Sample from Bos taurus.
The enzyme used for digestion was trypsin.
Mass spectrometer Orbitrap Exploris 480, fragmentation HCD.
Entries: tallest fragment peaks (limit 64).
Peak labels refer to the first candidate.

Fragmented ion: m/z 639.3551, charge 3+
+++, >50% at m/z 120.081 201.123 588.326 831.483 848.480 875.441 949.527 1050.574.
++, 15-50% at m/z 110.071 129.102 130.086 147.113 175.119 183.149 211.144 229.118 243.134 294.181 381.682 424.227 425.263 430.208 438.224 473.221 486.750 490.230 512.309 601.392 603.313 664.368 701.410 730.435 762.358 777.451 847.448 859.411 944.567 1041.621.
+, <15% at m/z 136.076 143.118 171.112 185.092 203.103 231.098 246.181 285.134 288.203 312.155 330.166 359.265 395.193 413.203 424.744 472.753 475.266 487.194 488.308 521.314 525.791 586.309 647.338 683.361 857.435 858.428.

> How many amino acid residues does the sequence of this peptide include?
Residues: 16.

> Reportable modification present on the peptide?
Nope.

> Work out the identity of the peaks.
110.071 Imm-H, 120.081 Imm-F, 129.102 y1-H2O, 130.086 y1-NH3, 147.113 y1, 246.181 y2, 359.265 y3, 381.682 b6^2, 413.203 internal SDLP, 438.224 b7^2, 473.221 internal TELE, 486.750 b8^2, 487.194 internal HFSD, 488.308 y4, 512.309 y9-H2O^2, 521.314 y9^2, 601.392 y5, 683.361 internal PLTELE, 730.435 y6, 762.358 b6, 831.483 y7, 847.448 a7, 857.435 b7-H2O, 875.441 b7, 944.567 y8, 1041.621 y9

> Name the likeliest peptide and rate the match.
KFHFSDLPLTELELVK (high, 99%)

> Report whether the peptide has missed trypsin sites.
1 skipped, after K1.

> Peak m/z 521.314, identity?
That peak, m/z 521.314, is y9^2: the last 9 residues (PLTELELVK), charge 2+.

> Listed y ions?
y1, y2, y3, y4, y5, y6, y7, y8 and y9.